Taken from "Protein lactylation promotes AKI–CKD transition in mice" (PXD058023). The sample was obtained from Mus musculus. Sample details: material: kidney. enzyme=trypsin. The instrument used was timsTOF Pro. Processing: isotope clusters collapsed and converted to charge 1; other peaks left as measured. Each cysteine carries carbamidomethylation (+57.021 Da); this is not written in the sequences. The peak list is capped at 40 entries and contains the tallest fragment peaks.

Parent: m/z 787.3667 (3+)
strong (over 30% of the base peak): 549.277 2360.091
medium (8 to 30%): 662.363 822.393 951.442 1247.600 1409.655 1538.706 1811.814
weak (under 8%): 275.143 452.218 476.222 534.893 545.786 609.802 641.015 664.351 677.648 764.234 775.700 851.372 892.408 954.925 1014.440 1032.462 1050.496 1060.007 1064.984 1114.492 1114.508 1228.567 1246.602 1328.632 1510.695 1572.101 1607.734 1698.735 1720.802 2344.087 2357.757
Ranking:
#1 TDFESHTTLK(hib)YECLPGYGR (0.40)
Ion assignments:
275.143  y5^2+
476.222  y8^2+
549.277  y5
662.363  y6
822.393  y7
951.442  y8
1014.440  b9-H2O
1032.462  b9
1064.984  b17^2+
1114.492  y9
1246.602  b10
1328.632  y10
1409.655  b11
1538.706  b12
1698.735  b13
1811.814  b14
2360.091  precursor